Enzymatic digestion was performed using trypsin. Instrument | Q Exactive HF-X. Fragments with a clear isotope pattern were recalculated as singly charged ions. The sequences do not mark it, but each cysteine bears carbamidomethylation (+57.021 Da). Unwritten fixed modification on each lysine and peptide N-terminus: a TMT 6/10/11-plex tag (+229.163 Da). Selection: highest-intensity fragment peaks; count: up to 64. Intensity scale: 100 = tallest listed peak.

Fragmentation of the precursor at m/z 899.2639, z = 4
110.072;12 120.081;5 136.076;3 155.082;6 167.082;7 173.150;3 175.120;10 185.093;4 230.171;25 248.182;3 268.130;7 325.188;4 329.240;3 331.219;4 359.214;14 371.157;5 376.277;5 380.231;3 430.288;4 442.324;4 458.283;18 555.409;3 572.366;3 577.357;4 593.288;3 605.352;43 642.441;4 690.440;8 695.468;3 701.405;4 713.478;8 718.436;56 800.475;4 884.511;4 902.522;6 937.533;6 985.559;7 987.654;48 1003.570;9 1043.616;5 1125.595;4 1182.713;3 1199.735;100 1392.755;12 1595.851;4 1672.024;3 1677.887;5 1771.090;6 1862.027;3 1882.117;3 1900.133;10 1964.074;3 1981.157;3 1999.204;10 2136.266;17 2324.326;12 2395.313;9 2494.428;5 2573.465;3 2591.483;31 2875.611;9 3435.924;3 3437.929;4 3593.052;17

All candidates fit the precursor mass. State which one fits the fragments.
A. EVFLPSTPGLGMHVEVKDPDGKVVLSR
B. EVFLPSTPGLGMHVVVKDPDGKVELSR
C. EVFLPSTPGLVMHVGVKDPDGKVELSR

The answer is A, EVFLPSTPGLGMHVEVKDPDGKVVLSR. Matched b and y ions stand at 19 for A, 14 for B and 10 for C.

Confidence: 99%
Ions assigned:
y9	1199.735
b4	718.436
y7	987.654
b3	605.352
y20	2591.483
cleaved tag	230.171
b2	458.283
y15	2136.266
b1	359.214
y17	2324.326
immonium H	110.072
y14	1999.204
y13	1900.133
y1	175.120
b7	1003.570
b18	2395.313
a4	690.440
internal-PS-H2O	167.082
b7-H2O	985.559
b6	902.522
y12	1771.090
internal-PG	155.082
immonium F	120.081
y19	2494.428
internal-PGLG	325.188
b6-H2O	884.511
a1	331.219
internal-PS	185.093
a3	577.357
a2	430.288
internal-EVKD	701.405
b13	1595.851
y20-H2O	2573.465
internal-PGLGMH	593.288
y11	1672.024
internal-VKD	572.366
y9-NH3	1182.713
y13-H2O	1882.117